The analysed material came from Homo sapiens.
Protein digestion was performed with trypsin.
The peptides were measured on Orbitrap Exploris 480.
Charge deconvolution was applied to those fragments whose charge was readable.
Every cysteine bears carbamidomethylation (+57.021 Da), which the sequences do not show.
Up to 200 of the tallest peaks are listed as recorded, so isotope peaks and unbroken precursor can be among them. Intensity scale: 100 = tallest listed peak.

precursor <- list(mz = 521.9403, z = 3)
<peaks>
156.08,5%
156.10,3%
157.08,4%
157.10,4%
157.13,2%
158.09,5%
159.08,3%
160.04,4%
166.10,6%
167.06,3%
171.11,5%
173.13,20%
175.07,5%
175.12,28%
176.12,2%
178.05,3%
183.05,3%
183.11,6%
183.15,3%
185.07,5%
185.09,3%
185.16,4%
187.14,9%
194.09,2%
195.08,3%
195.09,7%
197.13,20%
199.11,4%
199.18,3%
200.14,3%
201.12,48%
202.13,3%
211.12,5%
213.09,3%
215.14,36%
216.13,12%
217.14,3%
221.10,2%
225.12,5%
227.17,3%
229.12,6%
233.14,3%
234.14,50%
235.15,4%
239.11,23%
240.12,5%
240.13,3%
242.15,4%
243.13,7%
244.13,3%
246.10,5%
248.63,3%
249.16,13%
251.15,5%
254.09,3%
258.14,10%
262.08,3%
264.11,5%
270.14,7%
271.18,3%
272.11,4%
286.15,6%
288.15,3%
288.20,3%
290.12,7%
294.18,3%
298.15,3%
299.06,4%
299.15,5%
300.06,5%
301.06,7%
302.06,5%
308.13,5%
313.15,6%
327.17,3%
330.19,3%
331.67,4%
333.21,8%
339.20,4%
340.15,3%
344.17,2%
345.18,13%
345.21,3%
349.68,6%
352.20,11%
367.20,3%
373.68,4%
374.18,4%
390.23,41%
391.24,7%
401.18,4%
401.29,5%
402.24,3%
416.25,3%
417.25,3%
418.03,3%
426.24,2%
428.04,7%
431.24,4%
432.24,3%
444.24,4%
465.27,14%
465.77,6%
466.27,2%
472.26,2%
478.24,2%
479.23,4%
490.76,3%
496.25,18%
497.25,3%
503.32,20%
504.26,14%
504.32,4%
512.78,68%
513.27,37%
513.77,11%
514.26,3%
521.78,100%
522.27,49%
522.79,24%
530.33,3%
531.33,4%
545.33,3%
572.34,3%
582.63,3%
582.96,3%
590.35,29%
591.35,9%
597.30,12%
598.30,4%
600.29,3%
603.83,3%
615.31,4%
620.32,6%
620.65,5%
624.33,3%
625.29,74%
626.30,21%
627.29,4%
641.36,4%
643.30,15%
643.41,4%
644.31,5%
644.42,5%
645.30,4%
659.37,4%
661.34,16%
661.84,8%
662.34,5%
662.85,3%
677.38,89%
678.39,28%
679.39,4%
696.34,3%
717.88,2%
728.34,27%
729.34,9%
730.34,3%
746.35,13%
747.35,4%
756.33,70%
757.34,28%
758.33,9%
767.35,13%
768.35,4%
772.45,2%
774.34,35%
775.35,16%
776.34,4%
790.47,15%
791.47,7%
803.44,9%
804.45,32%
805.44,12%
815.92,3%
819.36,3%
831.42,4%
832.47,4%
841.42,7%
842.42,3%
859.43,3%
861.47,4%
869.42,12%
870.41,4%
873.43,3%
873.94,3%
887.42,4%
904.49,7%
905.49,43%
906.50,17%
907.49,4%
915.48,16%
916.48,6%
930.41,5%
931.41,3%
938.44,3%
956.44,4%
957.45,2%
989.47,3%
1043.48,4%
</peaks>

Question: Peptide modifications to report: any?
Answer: No, there is none to report.

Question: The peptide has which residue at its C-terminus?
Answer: K, that is, lysine.

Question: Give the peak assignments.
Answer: 157.10 [internal GV], 171.11 [internal LG], 173.13 [internal IS-CO], 175.07 [internal SS], 183.11 [internal IS-H2O], 201.12 [internal IS], 202.13 [internal IS+i], 215.14 [a2], 216.13 [y2-H2O], 217.14 [y2-H2O+i], 225.12 [b2-H2O], 229.12 [internal ID], 234.14 [y2], 235.15 [y2+i], 240.13 [internal SLG-H2O], 243.13 [b2], 244.13 [internal GVS], 248.63 [b4-H2O²⁺], 258.14 [internal SLG], 270.14 [internal ISS-H2O], 286.15 [internal RE], 288.15 [internal ISS], 313.15 [b5-H2O²⁺], 330.19 [y7-H2O²⁺], 333.21 [y3], 339.20 [y7²⁺], 340.15 [b3-H2O], 345.18 [internal SSLG], 390.23 [y4], 391.24 [y4+i], 401.18 [internal DRE], 496.25 [b4-H2O], 497.25 [b4-H2O+i], 503.32 [y5], 504.32 [y5+i], 514.26 [b4], 572.34 [y6-H2O], 590.35 [y6], 591.35 [y6+i], 603.83 [y11²⁺], 615.31 [a5], 625.29 [b5-H2O], 626.30 [b5-H2O+i], 643.30 [b5], 644.31 [b5+i], 659.37 [y7-H2O], 661.34 [y12²⁺], 661.84 [y12²⁺+i], 662.34 [y12²⁺+2i], 662.85 [y12²⁺+3i], 677.38 [y7], 678.39 [y7+i], 679.39 [y7+2i], 717.88 [y13²⁺], 746.35 [a6], 747.35 [a6+i], 756.33 [b6-H2O], 757.34 [b6-H2O+i], 758.33 [b6-H2O+2i], 772.45 [y8-H2O], 774.34 [b6], 775.35 [b6+i], 790.47 [y8], 791.47 [y8+i], 859.43 [a7], 869.42 [b7-H2O], 870.41 [b7-H2O+i], 887.42 [b7], 1043.48 [b9-H2O]

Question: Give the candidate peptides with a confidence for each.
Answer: EIDREMISSLGVSK (99%)

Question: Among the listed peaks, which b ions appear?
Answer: b2, b4, b5, b6 and b7.

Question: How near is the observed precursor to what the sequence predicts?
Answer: The theoretical value, m/z 521.9397, yields a relative error of +1.1 ppm.

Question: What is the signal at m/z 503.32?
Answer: m/z 503.32: y5, the last 5 residues (LGVSK), charge 1+.

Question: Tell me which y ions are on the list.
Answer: y2, y3, y4, y5, y6, y7, y8, y11, y12 and y13.